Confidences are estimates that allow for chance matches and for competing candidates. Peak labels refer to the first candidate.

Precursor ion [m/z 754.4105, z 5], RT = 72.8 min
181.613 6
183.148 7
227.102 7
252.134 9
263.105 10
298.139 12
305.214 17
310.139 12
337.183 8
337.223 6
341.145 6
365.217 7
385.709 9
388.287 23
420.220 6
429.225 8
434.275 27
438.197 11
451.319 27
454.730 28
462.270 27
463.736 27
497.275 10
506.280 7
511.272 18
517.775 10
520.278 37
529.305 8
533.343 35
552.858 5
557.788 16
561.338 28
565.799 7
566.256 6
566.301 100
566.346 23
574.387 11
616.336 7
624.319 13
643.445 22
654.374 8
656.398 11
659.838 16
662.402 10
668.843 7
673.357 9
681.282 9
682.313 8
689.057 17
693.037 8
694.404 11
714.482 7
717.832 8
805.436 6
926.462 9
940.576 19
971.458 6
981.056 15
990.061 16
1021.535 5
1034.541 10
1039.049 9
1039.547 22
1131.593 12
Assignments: 566.301 = y7(2+), 520.278 = b8-H3PO4(2+), 561.338 = internal PPGPLV, 451.319 = y1, 463.736 = b7-H3PO4(2+), 462.270 = internal PPGPL, 566.346 = y2, 1039.547 = b8-H3PO4, 643.445 = internal PLK(tmtpro), 940.576 = internal PEAPLK(tmtpro), 305.214 = tag ion, 557.788 = y7-NH3(2+), 990.061 = b14-H3PO4(2+), 310.139 = internal PPD, 1131.593 = y7, 298.139 = internal PEA, 438.197 = internal PPDQ, 694.404 = y3, 517.775 = y6(2+), 1034.541 = y6, 252.134 = internal PPG, 673.357 = b4, 681.282 = internal PPDQQD, 1039.049 = b14(2+), 926.462 = b7-H3PO4, 385.709 = b5(2+), 693.037 = b14(3+), 682.313 = b10(2+), 529.305 = b2, 337.183 = b4(2+), 429.225 = b6(2+), 717.832 = b11(2+), 714.482 = internal APLK(tmtpro), 365.217 = internal PGPL, 668.843 = b11-H3PO4(2+), 616.336 = b3, 227.102 = internal PE, 805.436 = y4-NH3, 566.256 = internal PPDQQ, 341.145 = internal PDQ, 420.220 = b6-H2O(2+)
Ranking:
- (tmtpro)-SHSGPSS(ph)LPEAPLK(tmtpro)PPGPLVPPDQQDK(tmtpro) - 0.55
- (tmtpro)-SHSGPS(ph)SLPEAPLK(tmtpro)PPGPLVPPDQQDK(tmtpro) - 0.45
Protein match: Golgin subfamily A member 3 (GOLGA3, Q08378); Protein positions: 16-42

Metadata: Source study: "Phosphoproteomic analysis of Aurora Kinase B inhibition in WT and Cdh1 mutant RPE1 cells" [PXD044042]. Sample species: Homo sapiens. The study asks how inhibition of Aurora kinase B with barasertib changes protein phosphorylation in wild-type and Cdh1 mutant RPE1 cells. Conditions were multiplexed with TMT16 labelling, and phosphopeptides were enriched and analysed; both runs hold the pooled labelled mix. Conditions of this sample: strain: RPE1; material: cells; tmt mix: wild type and Cdh1 mutant, barasertib and untreated. Proteolysis was carried out with trypsin. Mass spectrometer Orbitrap Eclipse, fragmentation HCD.